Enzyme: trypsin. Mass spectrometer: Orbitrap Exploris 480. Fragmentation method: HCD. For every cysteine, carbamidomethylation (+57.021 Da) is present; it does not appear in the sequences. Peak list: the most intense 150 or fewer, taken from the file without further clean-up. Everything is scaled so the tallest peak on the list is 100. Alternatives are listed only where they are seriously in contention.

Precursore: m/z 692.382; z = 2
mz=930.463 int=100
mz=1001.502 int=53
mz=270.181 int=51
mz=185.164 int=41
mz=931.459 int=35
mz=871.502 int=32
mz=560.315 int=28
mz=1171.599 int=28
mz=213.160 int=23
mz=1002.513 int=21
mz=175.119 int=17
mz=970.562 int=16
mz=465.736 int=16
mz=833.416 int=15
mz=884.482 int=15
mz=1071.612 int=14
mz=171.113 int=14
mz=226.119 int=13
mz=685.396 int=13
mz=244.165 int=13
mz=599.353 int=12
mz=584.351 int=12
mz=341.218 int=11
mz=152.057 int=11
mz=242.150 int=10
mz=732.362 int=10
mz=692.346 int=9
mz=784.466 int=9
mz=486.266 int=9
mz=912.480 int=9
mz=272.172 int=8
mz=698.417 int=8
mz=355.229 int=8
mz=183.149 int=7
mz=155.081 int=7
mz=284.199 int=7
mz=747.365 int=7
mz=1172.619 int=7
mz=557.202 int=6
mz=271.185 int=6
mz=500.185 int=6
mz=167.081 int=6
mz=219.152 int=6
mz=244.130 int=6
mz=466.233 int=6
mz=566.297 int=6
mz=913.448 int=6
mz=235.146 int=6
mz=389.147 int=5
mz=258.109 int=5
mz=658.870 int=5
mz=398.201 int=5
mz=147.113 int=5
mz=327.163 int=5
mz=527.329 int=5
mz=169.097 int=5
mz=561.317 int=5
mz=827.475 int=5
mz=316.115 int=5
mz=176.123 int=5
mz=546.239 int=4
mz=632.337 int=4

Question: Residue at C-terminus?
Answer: R = arginine.

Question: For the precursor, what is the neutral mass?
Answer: Take the m/z, subtract 1.00728, multiply what remains by 2, and you get 1382.749 Da.

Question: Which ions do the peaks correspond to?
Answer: 175.12 = y1 +R | 560.32 = y6 | 732.36 = y8 +GD | 833.42 = y9 +T | 930.46 = y10 +P | 465.74 = y10(2+) | 1001.50 = y11 +A | 1171.60 = y13 +GI | 213.16 = b2 +VI | 270.18 = b3 +G | 486.27 = y5-NH3 | 185.16 = a2 | 169.10 = internal-AP | 171.11 = internal-IG | 242.15 = internal-GIA | 176.12 = y1 iso1 | 271.19 = b3 iso1 | 561.32 = y6 iso1 | 931.46 = y10 iso1 | 1002.51 = y11 iso1

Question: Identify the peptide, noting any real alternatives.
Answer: VIGIAPTGDGTAGVR - 0.99

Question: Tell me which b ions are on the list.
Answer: b2 and b3.

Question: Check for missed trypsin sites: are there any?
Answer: None.

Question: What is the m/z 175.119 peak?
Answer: The ion y1 accounts for m/z 175.119: the last residue (R), charge 1+.

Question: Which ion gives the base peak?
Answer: It is y10 at m/z 930.463: the last 10 residues (PTGDGTAGVR), charge 1+.